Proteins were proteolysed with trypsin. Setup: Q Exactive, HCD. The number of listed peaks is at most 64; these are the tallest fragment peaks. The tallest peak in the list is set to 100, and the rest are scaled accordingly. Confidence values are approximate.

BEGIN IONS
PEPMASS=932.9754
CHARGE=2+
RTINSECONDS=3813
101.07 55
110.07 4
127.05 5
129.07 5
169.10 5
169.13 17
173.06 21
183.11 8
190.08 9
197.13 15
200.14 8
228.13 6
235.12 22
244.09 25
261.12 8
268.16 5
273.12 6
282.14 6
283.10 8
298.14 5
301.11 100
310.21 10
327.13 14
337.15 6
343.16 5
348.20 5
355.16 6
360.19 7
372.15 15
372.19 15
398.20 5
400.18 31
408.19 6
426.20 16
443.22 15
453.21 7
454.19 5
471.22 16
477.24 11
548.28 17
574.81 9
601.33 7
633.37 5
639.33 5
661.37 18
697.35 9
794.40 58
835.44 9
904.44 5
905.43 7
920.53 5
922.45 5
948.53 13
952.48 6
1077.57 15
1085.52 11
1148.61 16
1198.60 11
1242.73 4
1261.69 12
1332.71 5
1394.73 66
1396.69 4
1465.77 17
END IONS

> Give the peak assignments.
y6+	697.35
y7+ +P	794.40
y9+ +YQ	1085.52
y10+ +L	1198.60
y12+ +PV	1394.73
y13+ +A	1465.77
b2+ +GD	173.06
b3+ +Q	301.11
b4+ +V	400.18
b5+ +A	471.22
y8-NH3+	905.43
b3-H2O+	283.10
b5-H2O+	453.21
b5-NH3+	454.19
a3+	273.12
a5+	443.22
internal AP	169.10
internal PV-CO	169.13
internal PV	197.13
internal QV-CO	200.14
internal QV	228.13
internal PH	235.12
internal DQ	244.09
internal VAP	268.16
internal PVL	310.21
internal DQV	343.16
internal PHL	348.20
internal PHLE	477.24
internal PHLEA	548.28
internal PVLYQ	601.33
internal PHLEAL	661.37
Imm-Q	101.07
Imm-H	110.07

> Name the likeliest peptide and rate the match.
  GDQVAPVLYQPHLEALD (near certain)

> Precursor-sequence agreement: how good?
A theoretical m/z of 932.9756 puts the error at -0.2 ppm.